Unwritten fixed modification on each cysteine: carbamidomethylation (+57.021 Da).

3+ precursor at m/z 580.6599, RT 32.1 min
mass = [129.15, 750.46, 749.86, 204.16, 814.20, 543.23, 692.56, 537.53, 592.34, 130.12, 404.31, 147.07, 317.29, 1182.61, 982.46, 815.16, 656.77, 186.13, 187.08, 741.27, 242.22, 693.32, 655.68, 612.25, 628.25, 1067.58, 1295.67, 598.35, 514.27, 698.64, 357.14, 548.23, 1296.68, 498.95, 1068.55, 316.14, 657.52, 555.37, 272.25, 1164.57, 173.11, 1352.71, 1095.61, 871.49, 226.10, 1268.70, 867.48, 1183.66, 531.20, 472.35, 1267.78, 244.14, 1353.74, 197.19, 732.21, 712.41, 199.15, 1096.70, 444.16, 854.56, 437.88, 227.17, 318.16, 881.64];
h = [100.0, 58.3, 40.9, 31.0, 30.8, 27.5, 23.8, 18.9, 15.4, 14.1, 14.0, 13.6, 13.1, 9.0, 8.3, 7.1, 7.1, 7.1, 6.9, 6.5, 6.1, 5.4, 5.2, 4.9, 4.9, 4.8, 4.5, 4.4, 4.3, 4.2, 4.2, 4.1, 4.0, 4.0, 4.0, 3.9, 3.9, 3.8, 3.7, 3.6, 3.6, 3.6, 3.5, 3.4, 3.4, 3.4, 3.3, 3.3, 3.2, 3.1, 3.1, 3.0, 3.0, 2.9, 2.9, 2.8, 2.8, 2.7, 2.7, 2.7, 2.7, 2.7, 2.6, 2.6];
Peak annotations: 129.15 = y1-H2O, 147.07 = y1, 186.13 = y2-H2O, 204.16 = y2, 242.22 = b2, 317.29 = y3, 404.31 = y4, 514.27 = y9++, 543.23 = y15+++, 548.23 = b10++, 592.34 = y11++, 612.25 = b11++, 692.56 = y13++, 712.41 = b13++, 749.86 = y14++, 814.20 = y15++, 871.49 = y8, 1095.61 = b10, 1096.70 = b10 13C
Top candidate: IKDAEGVRPEQISLGK (very high, 99%)
PTMs: none
Formula: C75H130N22O25
Calculated monoisotopic mass: 1738.9577 Da
Intensity explained: 57%
Bonds covered: 12 of 15
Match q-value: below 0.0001
Species: Mycolicibacterium smegmatis
Observed mass: 1738.958 Da
Residues whose order the peaks leave open: A4-E5, G6-V7, P9-E10

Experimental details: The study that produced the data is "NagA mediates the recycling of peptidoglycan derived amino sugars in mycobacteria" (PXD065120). The biological material was derived from Mycolicibacterium smegmatis. Sample conditions: material: whole cells; medium: Middlebrook 7H9; time: mid-exponential phase (OD600 0.8); genotype: wild type. Proteolytic enzyme: trypsin. The mass spectrometer was Orbitrap Fusion. Low-resolution MS/MS; allow 0.5 m/z on fragment masses.